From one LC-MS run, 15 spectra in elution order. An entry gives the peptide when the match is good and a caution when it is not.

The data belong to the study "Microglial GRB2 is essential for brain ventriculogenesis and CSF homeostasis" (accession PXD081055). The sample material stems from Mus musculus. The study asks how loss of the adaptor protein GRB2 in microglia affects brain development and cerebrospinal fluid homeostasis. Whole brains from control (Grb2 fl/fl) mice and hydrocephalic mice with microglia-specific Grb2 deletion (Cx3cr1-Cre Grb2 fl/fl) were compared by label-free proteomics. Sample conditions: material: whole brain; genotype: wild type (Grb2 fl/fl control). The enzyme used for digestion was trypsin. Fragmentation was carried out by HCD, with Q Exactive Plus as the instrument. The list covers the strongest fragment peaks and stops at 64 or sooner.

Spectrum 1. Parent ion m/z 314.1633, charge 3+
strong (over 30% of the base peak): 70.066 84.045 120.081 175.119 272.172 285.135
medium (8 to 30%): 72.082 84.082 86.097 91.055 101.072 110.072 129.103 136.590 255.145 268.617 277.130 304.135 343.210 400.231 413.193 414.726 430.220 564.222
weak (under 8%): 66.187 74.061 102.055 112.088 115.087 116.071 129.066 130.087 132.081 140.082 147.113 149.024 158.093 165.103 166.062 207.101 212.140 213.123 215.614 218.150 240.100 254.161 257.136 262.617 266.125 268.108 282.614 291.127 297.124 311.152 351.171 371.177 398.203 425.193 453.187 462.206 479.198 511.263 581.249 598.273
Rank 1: FHQQGAPR
Probability correct: 0.99
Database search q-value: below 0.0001 | Protein: Lamin-B1 (Lmnb1, P14733) | Stretches of unproven order: F1-H2
Assigned peaks:
ion	m/z
immonium P	70.066
immonium Q-NH3	84.045
immonium Q	101.072
immonium H	110.072
immonium R-NH3	112.088
immonium F	120.081
internal GA	129.066
y2^2+	136.590
y1-NH3	158.093
y1	175.119
b3^2+	207.101
y2-H2O	254.161
y2-NH3	255.145
b4-NH3^2+	262.617
internal HQ	266.125
y2	272.172
b2	285.135
b5-NH3^2+	291.127
y3	343.210
y4	400.231
b3	413.193
y5-NH3	511.263
b5-NH3	581.249
b5	598.273

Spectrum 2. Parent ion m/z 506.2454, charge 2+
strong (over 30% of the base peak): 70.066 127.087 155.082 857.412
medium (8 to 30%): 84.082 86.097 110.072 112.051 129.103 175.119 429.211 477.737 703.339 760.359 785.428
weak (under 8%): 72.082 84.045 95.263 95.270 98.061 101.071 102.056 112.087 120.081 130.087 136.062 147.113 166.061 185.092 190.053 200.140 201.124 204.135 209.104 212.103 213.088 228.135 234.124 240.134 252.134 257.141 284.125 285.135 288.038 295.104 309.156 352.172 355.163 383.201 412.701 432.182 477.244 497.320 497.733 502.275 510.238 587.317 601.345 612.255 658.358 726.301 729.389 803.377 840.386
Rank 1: GPPGPESQSR
Probability correct: 0.99
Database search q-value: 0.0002 | Protein: Nuclear receptor coactivator 5 (Ncoa5, Q91W39) | Stretches of unproven order: P5-E6, S7-S9
Assigned peaks:
ion	m/z
immonium P	70.066
immonium E-H2O	84.045
immonium Q	101.071
immonium E	102.056
immonium R-NH3	112.087
a2	127.087
b2	155.082
y1	175.119
b3-H2O	234.124
b3	252.134
internal GPE	284.125
b4	309.156
y6^2+	352.172
y8^2+	429.211
y4	477.244
y9^2+	477.737
precursor-NH3^2+	497.733
y6	703.339
y7	760.359
y8-NH3	840.386
y8	857.412

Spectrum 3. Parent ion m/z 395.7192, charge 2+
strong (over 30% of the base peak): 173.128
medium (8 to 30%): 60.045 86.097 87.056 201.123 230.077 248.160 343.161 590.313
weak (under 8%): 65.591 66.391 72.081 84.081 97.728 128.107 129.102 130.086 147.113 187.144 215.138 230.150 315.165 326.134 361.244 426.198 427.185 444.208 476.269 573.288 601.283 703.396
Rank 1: SLNDITK
Probability correct: 0.99
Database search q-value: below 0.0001 | Protein: ATP synthase peripheral stalk subunit OSCP, mitochondrial (Atp5po, Q9DB20) | Stretches of unproven order: none
Assigned peaks:
ion	m/z
a1	60.045
immonium K-NH3	84.081
immonium L/I	86.097
immonium N	87.056
y1-H2O	129.102
y1-NH3	130.086
y1	147.113
a2	173.128
internal IT-CO	187.144
b2	201.123
internal IT	215.138
internal ND	230.077
y2-H2O	230.150
y2	248.160
b3	315.165
internal LND	343.161
y3	361.244
internal NDIT	444.208
y4	476.269
y5-NH3	573.288
y5	590.313
y6	703.396

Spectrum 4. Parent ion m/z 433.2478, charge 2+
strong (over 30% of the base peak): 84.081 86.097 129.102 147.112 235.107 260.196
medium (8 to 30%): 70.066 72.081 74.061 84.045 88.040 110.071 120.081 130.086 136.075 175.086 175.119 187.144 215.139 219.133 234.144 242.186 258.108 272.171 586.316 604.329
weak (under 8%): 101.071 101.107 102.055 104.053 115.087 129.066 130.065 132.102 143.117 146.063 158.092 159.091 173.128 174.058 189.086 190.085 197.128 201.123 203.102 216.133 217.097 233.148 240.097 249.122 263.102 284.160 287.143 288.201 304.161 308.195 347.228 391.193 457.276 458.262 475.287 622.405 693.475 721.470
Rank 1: TFILNEK as its M+1 isotope
Probability correct: 0.35
Other contenders: TFLLM[Oxidation]PK (confidence 0.05); none of these (confidence 0.60)
More than one sequence is compatible with the scan.
Assigned peaks (first sequence):
ion	m/z
a1	74.061
immonium E-H2O	84.045
immonium K-NH3	84.081
immonium L/I	86.097
immonium K	101.107
immonium E	102.055
immonium F	120.081
y1-H2O	129.102
y1-NH3	130.086
y1	147.112
b2	249.122
b4-H2O	457.276
b4	475.287

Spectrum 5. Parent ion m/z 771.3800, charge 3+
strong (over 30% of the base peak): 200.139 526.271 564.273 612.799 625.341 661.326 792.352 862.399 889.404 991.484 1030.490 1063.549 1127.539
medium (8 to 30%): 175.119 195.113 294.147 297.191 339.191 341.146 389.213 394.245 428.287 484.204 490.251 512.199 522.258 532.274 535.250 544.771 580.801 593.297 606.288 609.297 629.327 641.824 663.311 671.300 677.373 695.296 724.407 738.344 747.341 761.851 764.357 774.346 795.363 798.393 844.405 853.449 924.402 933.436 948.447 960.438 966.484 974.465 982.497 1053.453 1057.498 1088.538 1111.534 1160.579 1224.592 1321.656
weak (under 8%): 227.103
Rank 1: AKPPPGGEQEPPPPAPQDVEM[Oxidation]K
Probability correct: 0.99
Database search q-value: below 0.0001 | Protein: 26S proteasome non-ATPase regulatory subunit 3 (Psmd3, P14685) | Stretches of unproven order: A1-K2, P5-E10, P16-D18, V19-E20, M21-K22
Assigned peaks:
ion	m/z
internal PP	195.113
b2	200.139
internal EP	227.103
y2	294.147
b3	297.191
internal PQD	341.146
b4	394.245
internal EQEP	484.204
y4	522.258
y10-CH4SO^2+	532.274
internal PPPGGE	535.250
b11^2+	544.771
y10^2+	564.273
y11-CH4SO^2+	580.801
b12^2+	593.297
internal PPAPQD	606.288
y11^2+	612.799
y12-CH4SO^2+	629.327
b13^2+	641.824
y12^2+	661.326
y7-CH4SO	798.393
y7	862.399
y8	933.436
y9-CH4SO	966.484
b10-NH3	974.465
b10	991.484
y9	1030.490
b11	1088.538
y10	1127.539
y11	1224.592
y12	1321.656
Likely interfering peptide: DSDDEEEVVHVDR (2+), giving y1 175.119, y3 389.213, y4 526.271, y5 625.341, y6 724.407, y7 853.449, y8 982.497, y9 1111.534

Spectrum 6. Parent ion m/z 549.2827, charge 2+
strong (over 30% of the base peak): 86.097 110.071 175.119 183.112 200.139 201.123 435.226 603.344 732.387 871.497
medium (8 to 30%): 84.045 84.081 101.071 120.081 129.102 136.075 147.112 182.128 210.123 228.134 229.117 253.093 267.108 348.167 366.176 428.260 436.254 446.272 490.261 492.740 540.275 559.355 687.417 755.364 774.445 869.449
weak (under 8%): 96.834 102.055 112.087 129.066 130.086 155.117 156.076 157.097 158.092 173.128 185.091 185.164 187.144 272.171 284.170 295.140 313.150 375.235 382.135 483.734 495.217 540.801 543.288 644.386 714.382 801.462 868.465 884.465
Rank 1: LDHELSLDR
Probability correct: 0.99
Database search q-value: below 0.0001 | Protein: DmX-like protein 2 (Dmxl2, Q8BPN8) | Stretches of unproven order: L7-D8
Assigned peaks:
ion	m/z
immonium E-H2O	84.045
immonium L/I	86.097
immonium E	102.055
immonium H	110.071
immonium R-NH3	112.087
y1-NH3	158.092
y1	175.119
a2	201.123
b2	229.117
internal DH	253.093
internal HE	267.108
b6^2+	348.167
b3	366.176
internal DHE	382.135
y7^2+	435.226
y8-H2O^2+	483.734
y4	490.261
y8^2+	492.740
b4	495.217
precursor-H2O^2+	540.275
y5	603.344
y6-H2O	714.382
y6	732.387
y7	869.449
Likely interfering peptide: QVPSQIAVTR (2+), giving b2 228.134, y3 375.235, y4 446.272, y5 559.355, y6 687.417, y7 774.445, y8 871.497

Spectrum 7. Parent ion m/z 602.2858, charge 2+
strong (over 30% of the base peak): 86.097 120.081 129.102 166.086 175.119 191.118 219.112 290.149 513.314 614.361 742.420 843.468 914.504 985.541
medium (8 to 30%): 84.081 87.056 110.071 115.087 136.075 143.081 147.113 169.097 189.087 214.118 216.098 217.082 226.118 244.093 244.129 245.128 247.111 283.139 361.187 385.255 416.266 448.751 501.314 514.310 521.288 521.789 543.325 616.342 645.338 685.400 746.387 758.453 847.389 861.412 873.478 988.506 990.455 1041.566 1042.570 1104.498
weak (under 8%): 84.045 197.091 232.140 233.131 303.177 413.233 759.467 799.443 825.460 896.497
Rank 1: VNEDTMEPLR
Probability correct: 0.90
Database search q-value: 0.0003 | Protein: Long-chain fatty acid transport protein 1 (Slc27a1, Q60714) | Stretches of unproven order: M6-E7, P8-L9
Assigned peaks:
ion	m/z
immonium E-H2O	84.045
immonium L/I	86.097
immonium N	87.056
y1	175.119
b2-NH3	197.091
b2	214.118
y3	385.255
y5	645.338
y6	746.387
y7	861.412
y8	990.455
y9	1104.498
Likely interfering peptide: FAAATGATPIAGR (2+), giving b2 219.112, y2 232.140, b3 290.149, y3 303.177, b4 361.187, y5 513.314, y6 614.361, y7 685.400, y8 742.420, y9 843.468, y10 914.504, y11 985.541

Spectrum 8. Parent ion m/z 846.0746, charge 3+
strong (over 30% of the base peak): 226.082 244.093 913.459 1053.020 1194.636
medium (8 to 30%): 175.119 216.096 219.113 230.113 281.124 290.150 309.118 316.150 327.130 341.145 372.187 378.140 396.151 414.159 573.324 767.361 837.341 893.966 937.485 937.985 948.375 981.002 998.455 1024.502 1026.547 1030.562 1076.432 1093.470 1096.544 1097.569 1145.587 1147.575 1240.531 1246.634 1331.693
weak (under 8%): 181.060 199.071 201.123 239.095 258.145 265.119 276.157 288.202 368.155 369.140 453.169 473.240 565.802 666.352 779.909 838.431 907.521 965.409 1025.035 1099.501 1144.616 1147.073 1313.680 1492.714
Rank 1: ENTSGSSSLDQVHPALPNEPTVEK
Probability correct: 0.99
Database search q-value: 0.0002 | Protein: E3 ubiquitin-protein ligase Praja-2 (Pja2, Q80U04) | Stretches of unproven order: E1-N2, G5-S6, L9-D10, Q11-V12, P17-E19, P20-V22, E23-K24
Assigned peaks:
ion	m/z
internal SL	201.123
a2	216.096
b2-H2O	226.082
b2	244.093
y2-H2O	258.145
y2	276.157
internal SLD	316.150
b3-H2O	327.130
internal PNE	341.145
b4-H2O	414.159
y5	573.324
y12^2+	666.352
y14^2+	779.909
y16^2+	893.966
y8	913.459
y17^2+	937.485
y17^2+ 13C	937.985
y18^2+	981.002
y9	1026.547
y20^2+	1053.020
y21^2+	1096.544
y10	1097.569
y22^2+	1147.073
y22^2+ 13C	1147.575
y11	1194.636
y12-H2O	1313.680
y12	1331.693

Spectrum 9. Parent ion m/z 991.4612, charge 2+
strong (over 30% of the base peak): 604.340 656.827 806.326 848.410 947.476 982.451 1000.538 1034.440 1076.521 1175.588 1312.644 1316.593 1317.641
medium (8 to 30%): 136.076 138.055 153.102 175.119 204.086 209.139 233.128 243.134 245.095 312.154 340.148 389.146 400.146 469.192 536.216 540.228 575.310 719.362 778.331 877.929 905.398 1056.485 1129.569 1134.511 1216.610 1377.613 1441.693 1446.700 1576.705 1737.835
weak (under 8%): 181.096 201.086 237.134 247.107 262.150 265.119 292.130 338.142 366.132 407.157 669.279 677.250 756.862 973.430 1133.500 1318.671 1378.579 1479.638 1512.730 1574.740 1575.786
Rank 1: PM[Oxidation]YQETSEPSLQALESR
Probability correct: 0.99
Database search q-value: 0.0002 | Protein: Aminoacyl tRNA synthase complex-interacting multifunctional protein 2 (Aimp2, Q8R3V2) | Stretches of unproven order: P1-M2, P9-Q12, A13-E15
Assigned peaks:
ion	m/z
immonium Y	136.076
y1	175.119
b2-CH4SO	181.096
b2	245.095
y2	262.150
b4	536.216
y5	575.310
precursor-H2O^2+	982.451
y9	1000.538
y10	1129.569
y11	1216.610
y12	1317.641
y13	1446.700
y14	1574.740
y15	1737.835
Likely interfering peptide: EYNPYPYSDTINTYDK (2+), giving b3 407.157, y9 1056.485, y11 1316.593, y13 1576.705

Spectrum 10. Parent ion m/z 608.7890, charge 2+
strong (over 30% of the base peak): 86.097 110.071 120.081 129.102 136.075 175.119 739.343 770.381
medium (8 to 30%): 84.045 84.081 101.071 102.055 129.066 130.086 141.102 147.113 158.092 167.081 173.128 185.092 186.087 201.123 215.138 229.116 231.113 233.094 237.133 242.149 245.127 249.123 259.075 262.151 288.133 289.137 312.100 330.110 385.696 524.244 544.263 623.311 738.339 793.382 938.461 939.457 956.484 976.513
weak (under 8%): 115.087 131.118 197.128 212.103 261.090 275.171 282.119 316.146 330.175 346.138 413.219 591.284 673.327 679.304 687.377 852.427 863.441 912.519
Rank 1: EMSVPFYTSR
Probability correct: 0.99
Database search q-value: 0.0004 | Protein: Glucose-fructose oxidoreductase domain-containing protein 1 (Gfod1, Q3UHD2) | Stretches of unproven order: S3-V4, F6-T8
Assigned peaks:
ion	m/z
immonium E-H2O	84.045
a1	102.055
immonium F	120.081
immonium Y	136.075
y1-NH3	158.092
y1	175.119
a2	233.094
y2-NH3	245.127
b2	261.090
y2	262.151
b3-H2O	330.110
y6^2+	385.696
y9^2+	544.263
y5	673.327
y6	770.381
y7-NH3	852.427
y8-H2O	938.461
y8-NH3	939.457
y8	956.484

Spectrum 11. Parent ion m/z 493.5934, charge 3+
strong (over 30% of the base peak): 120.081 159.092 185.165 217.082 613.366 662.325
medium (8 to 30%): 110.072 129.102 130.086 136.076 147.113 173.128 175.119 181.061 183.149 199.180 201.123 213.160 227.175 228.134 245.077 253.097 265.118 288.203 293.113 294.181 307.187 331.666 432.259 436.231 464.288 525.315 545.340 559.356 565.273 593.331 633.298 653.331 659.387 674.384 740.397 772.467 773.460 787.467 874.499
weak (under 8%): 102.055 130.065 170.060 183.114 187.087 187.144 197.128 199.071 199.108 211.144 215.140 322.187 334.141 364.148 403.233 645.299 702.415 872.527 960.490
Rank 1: LLYEANLPENFR
Probability correct: 0.99
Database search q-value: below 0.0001 | Protein: Stromal membrane-associated protein 1 (Smap1, Q91VZ6) | Stretches of unproven order: Y3-E4, A5-L7
Assigned peaks:
ion	m/z
immonium E	102.055
immonium F	120.081
immonium Y	136.076
y1	175.119
a2	199.180
b2	227.175
y2	322.187
y5^2+	331.666
internal YEA	364.148
y3	436.231
y4	565.273
y5-NH3	645.299
y5	662.325
y8	960.490

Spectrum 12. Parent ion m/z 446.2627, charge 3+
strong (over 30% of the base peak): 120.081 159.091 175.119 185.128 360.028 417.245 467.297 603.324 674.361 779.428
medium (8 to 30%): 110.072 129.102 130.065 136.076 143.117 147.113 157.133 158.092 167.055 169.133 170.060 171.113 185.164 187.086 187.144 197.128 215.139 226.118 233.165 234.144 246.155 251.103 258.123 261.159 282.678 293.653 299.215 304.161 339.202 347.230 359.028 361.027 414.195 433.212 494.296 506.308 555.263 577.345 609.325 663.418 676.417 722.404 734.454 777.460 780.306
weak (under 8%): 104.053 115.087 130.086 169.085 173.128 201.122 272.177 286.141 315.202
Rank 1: KPGALPVAWLER
Probability correct: 0.99
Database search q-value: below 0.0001 | Protein: GPI-anchor transamidase component GPAA1 (Gpaa1, Q9WTK3) | Stretches of unproven order: K1-L5
Assigned peaks:
ion	m/z
y1-NH3	158.092
immonium W	159.091
y1	175.119
internal PGA	226.118
b6^2+	282.678
y4-NH3^2+	293.653
y2	304.161
internal PGAL	339.202
y3	417.245
b5	467.297
y4	603.324
b7	663.418
y5	674.361
b8	734.454

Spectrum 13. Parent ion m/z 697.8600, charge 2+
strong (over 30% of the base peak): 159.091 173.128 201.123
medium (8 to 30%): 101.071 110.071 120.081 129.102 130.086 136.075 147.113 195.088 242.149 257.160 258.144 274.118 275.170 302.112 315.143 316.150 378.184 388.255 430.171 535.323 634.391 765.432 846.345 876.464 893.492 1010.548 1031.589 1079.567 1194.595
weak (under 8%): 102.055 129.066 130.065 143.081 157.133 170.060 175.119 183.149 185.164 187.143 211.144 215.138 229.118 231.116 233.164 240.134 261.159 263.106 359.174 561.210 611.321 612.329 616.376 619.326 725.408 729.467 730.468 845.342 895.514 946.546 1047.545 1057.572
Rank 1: SLDWQMVFLQK
Probability correct: 0.99
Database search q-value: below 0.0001 | Protein: Beta-adrenergic receptor kinase 1 (Grk2, Q99MK8) | Stretches of unproven order: S1-L2
Assigned peaks:
ion	m/z
immonium Q	101.071
immonium F	120.081
y1-H2O	129.102
y1-NH3	130.086
y1	147.113
immonium W	159.091
a2	173.128
b2	201.123
internal LD	229.118
internal MV	231.116
internal FL-CO	233.164
internal LQ	242.149
y2-H2O	257.160
y2-NH3	258.144
internal FL	261.159
internal DW-CO	274.118
y2	275.170
internal DW	302.112
internal WQ	315.143
b3	316.150
internal QMV	359.174
internal MVF	378.184
y3	388.255
internal DWQ	430.171
y4	535.323
internal DWQM	561.210
y5	634.391
y6	765.432
y7-NH3	876.464
y7	893.492
y8	1079.567
y9	1194.595

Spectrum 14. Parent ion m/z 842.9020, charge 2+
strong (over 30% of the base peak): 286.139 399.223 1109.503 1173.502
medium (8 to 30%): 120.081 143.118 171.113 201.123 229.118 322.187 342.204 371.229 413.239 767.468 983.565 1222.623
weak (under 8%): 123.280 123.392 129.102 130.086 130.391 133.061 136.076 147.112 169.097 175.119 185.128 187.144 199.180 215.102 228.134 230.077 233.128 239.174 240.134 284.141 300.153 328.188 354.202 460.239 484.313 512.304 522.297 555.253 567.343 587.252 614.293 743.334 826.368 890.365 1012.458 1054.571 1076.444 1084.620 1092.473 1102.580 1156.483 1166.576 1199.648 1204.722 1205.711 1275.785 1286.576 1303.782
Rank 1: AVDLIPWM[Oxidation]EYEFR
Probability correct: 0.99
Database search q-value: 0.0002 | Protein: Contactin-1 (Cntn1, P12960) | Stretches of unproven order: A1-V2, Y10-E11
Assigned peaks:
ion	m/z
immonium F	120.081
immonium Y	136.076
a2	143.118
b2	171.113
y1	175.119
internal DL-CO	201.123
internal VD	215.102
internal DL	229.118
internal PW	284.141
b3	286.139
y2	322.187
internal VDL	328.188
internal DLI	342.204
a4	371.229
b4	399.223
a5	484.313
b5	512.304
y8-CH4SO^2+	555.253
y8^2+	587.252
y4	614.293
y5	743.334
y6-CH4SO	826.368
y6	890.365
y7	1076.444
y8-CH4SO	1109.503
y8-NH3	1156.483
y8	1173.502
y9	1286.576

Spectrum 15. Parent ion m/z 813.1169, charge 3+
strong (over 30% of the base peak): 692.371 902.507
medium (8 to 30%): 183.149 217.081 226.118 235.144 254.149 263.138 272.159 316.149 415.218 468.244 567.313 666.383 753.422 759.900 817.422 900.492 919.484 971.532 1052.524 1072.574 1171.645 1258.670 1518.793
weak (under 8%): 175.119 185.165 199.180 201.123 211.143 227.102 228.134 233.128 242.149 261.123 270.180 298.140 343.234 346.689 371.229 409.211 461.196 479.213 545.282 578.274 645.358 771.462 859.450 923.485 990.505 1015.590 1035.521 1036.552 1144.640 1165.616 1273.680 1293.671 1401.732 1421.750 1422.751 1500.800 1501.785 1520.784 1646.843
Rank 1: GTIVPELQVVQEEIPIPSSFVR
Probability correct: 0.90
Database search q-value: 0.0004 | Protein: Teneurin-1 (Tenm1, Q9WTS4) | Stretches of unproven order: G1-I3, P5-V9, P15-I16, P17-V21
Assigned peaks:
ion	m/z
y1	175.119
b3-H2O	254.149
b3	272.159
a4	343.234
y6^2+	346.689
b4	371.229
internal PELQ	468.244
internal PELQV	567.313
internal PELQVV	666.383
y6	692.371
y8	902.507
y9	1015.590
y10	1144.640
y11	1273.680
y12	1401.732
b13	1422.751
y13	1500.800
b14-NH3	1518.793